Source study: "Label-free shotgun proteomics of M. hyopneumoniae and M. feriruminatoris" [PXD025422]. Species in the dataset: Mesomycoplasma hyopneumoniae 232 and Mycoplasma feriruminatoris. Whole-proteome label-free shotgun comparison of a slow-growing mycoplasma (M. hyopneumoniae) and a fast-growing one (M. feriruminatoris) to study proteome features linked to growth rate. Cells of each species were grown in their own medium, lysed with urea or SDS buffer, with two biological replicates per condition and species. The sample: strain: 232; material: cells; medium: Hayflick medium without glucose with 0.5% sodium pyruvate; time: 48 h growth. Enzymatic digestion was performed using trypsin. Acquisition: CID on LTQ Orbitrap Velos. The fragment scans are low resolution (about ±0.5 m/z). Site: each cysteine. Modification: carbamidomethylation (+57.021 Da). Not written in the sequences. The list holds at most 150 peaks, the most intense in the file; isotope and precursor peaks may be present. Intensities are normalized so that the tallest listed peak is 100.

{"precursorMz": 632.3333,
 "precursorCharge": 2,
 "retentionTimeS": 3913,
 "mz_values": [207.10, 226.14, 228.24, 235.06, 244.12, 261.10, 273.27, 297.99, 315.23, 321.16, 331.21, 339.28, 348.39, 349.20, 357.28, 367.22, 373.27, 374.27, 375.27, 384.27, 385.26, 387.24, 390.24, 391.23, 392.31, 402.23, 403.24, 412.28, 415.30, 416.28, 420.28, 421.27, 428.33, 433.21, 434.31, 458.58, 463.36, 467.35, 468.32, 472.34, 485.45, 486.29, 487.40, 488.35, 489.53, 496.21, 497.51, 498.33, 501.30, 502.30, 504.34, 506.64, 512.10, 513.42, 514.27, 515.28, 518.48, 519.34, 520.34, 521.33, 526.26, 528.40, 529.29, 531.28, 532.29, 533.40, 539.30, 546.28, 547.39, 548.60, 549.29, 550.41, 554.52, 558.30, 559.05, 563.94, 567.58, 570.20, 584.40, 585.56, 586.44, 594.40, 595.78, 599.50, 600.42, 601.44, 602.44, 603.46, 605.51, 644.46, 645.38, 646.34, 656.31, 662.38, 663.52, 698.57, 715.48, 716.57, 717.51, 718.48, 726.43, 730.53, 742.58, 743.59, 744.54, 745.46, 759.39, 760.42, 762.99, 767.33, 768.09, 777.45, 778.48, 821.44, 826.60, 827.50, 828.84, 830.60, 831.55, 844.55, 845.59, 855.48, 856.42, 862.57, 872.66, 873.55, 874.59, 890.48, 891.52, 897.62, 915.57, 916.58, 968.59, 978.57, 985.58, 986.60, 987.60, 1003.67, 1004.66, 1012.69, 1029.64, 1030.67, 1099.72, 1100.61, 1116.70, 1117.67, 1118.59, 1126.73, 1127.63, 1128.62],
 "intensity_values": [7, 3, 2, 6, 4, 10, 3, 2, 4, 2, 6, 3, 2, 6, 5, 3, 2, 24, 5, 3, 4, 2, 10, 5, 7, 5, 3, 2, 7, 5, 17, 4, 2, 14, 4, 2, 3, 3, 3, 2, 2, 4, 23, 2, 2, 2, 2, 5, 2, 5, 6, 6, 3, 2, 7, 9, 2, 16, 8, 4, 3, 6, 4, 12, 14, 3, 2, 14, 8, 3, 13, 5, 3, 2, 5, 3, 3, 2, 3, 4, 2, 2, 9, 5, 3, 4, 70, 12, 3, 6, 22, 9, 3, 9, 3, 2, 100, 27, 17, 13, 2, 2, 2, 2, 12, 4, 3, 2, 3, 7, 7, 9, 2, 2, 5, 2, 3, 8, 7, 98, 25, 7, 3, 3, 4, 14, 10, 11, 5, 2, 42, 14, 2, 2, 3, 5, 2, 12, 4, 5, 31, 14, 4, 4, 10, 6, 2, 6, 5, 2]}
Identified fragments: 261.10 = y2, 331.21 = b3-H2O, 349.20 = b3, 357.28 = y3-NH3, 374.27 = y3, 375.27 = y3 isotope, 392.31 = a4, 402.23 = b4-H2O, 420.28 = b4, 421.27 = b4 isotope, 487.40 = y4, 488.35 = y4 isotope, 515.28 = y9++, 531.28 = b5-H2O, 532.29 = b5-NH3, 533.40 = b5-NH3 isotope, 549.29 = b5, 550.41 = b5 isotope, 584.40 = y5-H2O, 602.44 = y5, 603.46 = y5 isotope, 644.46 = b6-H2O, 645.38 = b6-NH3, 646.34 = b6-NH3 isotope, 662.38 = b6, 663.52 = b6 isotope, 715.48 = y6, 716.57 = y6 isotope, 759.39 = b7-H2O, 777.45 = b7, 778.48 = b7 isotope, 844.55 = y7, 845.59 = y7 isotope, 873.55 = b8-NH3, 874.59 = b8-NH3 isotope, 890.48 = b8, 891.52 = b8 isotope, 915.57 = y8, 916.58 = y8 isotope, 985.58 = b9-H2O, 986.60 = b9-NH3, 987.60 = b9-NH3 isotope, 1003.67 = b9, 1004.66 = b9 isotope, 1029.64 = y9, 1030.67 = y9 isotope, 1100.61 = b10-NH3, 1116.70 = y10
Peptide: FSNAEIDIINK (prob. 99%)
Elemental formula: C56H90N14O19
Monoisotopic mass: 1262.6507 Da
Matched intensity: 63%
Backbone bonds with an ion: 9 of 10
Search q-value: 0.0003
Protein: Valine--tRNA ligase (valS, Q5ZZL4)
Protein positions: 723-733
Taxon: Mesomycoplasma hyopneumoniae
Measured neutral mass: 1262.652 Da
Order not shown by the fragments: N10-K11